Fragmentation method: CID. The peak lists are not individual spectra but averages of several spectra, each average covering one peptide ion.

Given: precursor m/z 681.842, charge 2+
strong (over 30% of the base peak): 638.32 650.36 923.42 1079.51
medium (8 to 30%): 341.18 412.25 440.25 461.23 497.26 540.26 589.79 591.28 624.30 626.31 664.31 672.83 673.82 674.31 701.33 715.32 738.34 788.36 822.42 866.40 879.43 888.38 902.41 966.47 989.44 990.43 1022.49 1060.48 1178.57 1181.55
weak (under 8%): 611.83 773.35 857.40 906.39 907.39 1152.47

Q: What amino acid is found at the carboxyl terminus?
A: R, arginine.

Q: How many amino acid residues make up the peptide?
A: 13 residues in total.

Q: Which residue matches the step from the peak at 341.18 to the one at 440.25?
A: The distance between the peaks is 99.07, which fits the residue mass of valine (V), 99.07.

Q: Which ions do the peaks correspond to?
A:
m/z 624.30: y5
m/z 738.34: y6
m/z 866.40: y7
m/z 923.42: y8
m/z 1022.49: y9
m/z 1079.51: y10
m/z 540.26: y10++
m/z 1178.57: y11
m/z 589.79: y11++
m/z 638.32: y12++
m/z 341.18: b4
m/z 440.25: b5
m/z 497.26: b6
m/z 906.39: y8-NH3
m/z 412.25: a5
m/z 672.83: precursor-H2O++

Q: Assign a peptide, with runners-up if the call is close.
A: SPVGVGQNYATNR (99%)

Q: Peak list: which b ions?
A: b4, b5 and b6.